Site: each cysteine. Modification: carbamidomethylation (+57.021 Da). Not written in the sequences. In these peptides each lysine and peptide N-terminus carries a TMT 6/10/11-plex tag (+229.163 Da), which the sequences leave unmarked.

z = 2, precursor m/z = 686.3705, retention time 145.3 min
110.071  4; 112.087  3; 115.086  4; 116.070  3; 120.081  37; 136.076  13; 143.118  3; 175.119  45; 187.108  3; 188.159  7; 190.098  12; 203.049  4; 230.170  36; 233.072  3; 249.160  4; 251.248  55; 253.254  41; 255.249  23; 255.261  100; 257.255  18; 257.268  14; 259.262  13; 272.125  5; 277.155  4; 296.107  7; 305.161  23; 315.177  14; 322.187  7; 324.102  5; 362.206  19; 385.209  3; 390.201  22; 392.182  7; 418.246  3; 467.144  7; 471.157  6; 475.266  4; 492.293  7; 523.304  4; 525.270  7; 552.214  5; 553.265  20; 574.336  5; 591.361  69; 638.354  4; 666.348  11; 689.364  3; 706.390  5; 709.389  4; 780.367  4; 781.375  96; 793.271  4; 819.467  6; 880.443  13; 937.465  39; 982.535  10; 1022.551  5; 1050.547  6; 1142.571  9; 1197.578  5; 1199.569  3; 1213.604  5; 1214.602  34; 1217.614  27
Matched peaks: 175.119 -> y1; 322.187 -> y2; 492.293 -> y4; 591.361 -> y5; 706.390 -> y6; 819.467 -> y7; 982.535 -> y8; 390.201 -> b1; 553.265 -> b2; 666.348 -> b3; 781.375 -> b4; 880.443 -> b5; 937.465 -> b6; 1050.547 -> b7; 305.161 -> y2-NH3; 418.246 -> y3-NH3; 475.266 -> y4-NH3; 574.336 -> y5-NH3; 689.364 -> y6-NH3; 362.206 -> a1; 525.270 -> a2; 638.354 -> a3; 1022.551 -> a7; 249.160 -> internal YL-CO; 272.125 -> internal DVG; 277.155 -> internal YL; 385.209 -> internal LDVG; 392.182 -> internal YLD; 112.087 -> imm. R-NH3; 120.081 -> imm. F; 136.076 -> imm. Y; 230.170 -> cleaved tag
Possible identities:
- CYLDVGLFR 99%
Error: +3.3 ppm
Matched intensity: 55%
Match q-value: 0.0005
Observed mass: 1370.726 Da
Residues whose order the peaks leave open: none

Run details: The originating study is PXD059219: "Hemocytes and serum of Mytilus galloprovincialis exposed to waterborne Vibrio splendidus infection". Sample origin: Mytilus galloprovincialis. Mediterranean mussels were challenged with waterborne Vibrio splendidus for 24 hours and hemolymph proteomes were compared with unchallenged controls. Hemocytes and serum were analysed separately, each as a TMT 10-plex of 5 control and 5 infected pools, fractionated into 8 high-pH fractions. Experimental condition: run type: fraction series; material: hemocytes; tmt mix: 5 control and 5 Vibrio splendidus infected pools; fraction: high pH fraction 6. The peptides result from digestion with trypsin. Instrument of acquisition: LTQ Orbitrap Elite.